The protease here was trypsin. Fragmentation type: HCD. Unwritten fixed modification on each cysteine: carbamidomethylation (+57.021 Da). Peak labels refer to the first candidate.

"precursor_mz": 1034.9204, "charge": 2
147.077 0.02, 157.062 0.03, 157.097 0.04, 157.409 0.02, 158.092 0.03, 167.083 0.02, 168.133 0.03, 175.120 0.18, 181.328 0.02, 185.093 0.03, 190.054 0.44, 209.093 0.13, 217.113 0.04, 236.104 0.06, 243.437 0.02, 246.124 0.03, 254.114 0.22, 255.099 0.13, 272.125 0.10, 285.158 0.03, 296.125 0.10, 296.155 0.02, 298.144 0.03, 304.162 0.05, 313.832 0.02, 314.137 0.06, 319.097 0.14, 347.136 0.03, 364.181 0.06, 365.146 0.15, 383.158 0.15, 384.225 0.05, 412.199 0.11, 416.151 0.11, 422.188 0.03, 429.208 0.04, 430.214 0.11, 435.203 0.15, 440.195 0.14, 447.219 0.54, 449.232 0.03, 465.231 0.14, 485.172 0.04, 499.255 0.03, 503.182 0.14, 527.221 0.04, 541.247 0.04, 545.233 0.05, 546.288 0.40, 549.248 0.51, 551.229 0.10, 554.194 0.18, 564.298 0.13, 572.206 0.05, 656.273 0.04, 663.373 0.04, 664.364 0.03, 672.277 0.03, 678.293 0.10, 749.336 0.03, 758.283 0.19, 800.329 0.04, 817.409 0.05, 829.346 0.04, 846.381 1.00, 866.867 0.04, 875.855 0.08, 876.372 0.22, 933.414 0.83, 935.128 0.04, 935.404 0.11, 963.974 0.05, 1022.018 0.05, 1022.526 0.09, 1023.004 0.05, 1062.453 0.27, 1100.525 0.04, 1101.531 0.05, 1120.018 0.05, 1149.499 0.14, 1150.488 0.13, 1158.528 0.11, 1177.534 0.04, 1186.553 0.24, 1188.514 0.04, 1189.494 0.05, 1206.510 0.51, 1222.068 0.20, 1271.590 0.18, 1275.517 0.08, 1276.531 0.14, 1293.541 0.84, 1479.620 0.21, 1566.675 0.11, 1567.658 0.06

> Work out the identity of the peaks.
175.120: y1
304.162: y2
435.203: y3
549.248: y4
678.293: y5
749.336: y6
846.381: y7
933.414: y8
1062.453: y9
1149.499: y10
1206.510: y11
1293.541: y12
1479.620: y13
1566.675: y14
190.054: b1
319.097: b2
416.151: b3
503.182: b4
158.092: y1-NH3
829.346: y7-NH3
1188.514: y11-H2O
1189.494: y11-NH3
1275.517: y12-H2O
1276.531: y12-NH3
866.867: y16-H2O^2
255.099: b2-CH4SO
485.172: b4-H2O
572.206: b5-H2O
758.283: b6-H2O
157.097: int(PS-CO)
167.083: int(PS-H2O)
185.093: int(PS)
254.114: int(PSS-H2O)
272.125: int(PSS)
296.125: int(EPS-H2O)
314.137: int(EPS)

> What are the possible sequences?
(ac)-M(ox)EPSSWSGSESPAENMER, probability 99%

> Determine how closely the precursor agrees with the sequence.
Theoretical m/z 1034.9148; mass error +5.4 ppm.

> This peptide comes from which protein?
Transcriptional enhancer factor TEF-1 (TEAD1, P28347), residues 1 to 18.

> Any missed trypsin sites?
Zero.

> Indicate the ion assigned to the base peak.
Ion y7 is the peak at m/z 846.381: the last 7 residues (PAENMER), charge 1+.